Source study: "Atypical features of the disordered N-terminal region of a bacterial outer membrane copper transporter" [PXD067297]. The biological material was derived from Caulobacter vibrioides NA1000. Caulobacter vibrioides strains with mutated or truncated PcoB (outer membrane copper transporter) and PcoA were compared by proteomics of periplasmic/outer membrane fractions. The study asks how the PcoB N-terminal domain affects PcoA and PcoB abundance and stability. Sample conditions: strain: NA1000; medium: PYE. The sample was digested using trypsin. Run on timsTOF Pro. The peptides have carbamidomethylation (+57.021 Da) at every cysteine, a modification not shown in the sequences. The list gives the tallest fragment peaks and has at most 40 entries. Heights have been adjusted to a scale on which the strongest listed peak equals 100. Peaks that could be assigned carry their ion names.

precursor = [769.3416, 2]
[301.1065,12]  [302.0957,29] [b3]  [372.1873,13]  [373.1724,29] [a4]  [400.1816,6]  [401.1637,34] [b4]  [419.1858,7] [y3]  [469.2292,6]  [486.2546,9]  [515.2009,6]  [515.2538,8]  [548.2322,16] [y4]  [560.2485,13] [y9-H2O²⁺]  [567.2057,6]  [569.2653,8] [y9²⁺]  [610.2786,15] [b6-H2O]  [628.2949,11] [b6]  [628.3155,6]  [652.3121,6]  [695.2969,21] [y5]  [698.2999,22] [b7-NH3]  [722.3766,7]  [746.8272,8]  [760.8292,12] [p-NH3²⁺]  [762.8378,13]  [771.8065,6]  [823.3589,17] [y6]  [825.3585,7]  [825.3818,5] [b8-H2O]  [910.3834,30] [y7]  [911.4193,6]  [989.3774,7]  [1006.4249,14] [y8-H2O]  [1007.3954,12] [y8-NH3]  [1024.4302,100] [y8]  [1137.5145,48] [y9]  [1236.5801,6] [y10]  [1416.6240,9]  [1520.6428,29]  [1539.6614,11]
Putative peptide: GEN[+0.9840]VINSQFEEDR - 0.90
Elemental formula: C63H96N18O27; Share of listed intensity explained: 72%; Protein's organism: Caulobacter vibrioides